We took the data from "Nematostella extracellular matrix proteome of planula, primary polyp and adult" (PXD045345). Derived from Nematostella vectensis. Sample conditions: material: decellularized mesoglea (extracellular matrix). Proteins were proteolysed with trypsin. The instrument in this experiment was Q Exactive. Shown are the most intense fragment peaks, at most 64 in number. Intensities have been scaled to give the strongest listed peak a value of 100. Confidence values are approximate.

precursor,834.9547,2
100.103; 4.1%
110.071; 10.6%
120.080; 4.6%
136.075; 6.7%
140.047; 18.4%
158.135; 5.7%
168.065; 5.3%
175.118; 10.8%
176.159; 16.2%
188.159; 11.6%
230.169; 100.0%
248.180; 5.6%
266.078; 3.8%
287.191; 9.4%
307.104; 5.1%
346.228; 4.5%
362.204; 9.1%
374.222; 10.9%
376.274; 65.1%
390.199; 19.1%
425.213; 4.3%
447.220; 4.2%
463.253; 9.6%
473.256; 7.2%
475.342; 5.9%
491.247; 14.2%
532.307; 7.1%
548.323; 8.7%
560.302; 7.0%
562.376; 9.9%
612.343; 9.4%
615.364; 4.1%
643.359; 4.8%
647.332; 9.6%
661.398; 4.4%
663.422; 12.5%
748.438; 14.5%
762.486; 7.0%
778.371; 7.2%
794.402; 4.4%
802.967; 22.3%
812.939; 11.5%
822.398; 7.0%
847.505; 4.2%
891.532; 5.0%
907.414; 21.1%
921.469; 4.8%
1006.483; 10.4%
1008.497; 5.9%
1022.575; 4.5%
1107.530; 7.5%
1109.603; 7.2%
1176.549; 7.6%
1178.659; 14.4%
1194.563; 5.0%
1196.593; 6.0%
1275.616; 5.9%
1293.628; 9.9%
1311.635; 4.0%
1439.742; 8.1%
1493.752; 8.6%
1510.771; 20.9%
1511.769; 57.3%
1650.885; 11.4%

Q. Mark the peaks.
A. whole tag (230.17); b1 (287.19); a2 (346.23); b2 (374.22); y1 (376.27); y2 (475.34); a3 (532.31); b3 (560.30); y3 (562.38); b4 (647.33); y4 (663.42); y5 (762.49); b5 (778.37); y6 (891.53); b6 (907.41); b7 (1006.48); y7 (1022.58); b8 (1107.53); y8 (1109.60); b9-H2O (1176.55); b9 (1194.56); b10-H2O (1275.62); b10 (1293.63)

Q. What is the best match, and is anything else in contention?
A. (+229.16)-GSWSMEVTSVK(+229.16)
Confidence: very strong

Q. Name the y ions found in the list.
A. y1, y2, y3, y4, y5, y6, y7 and y8.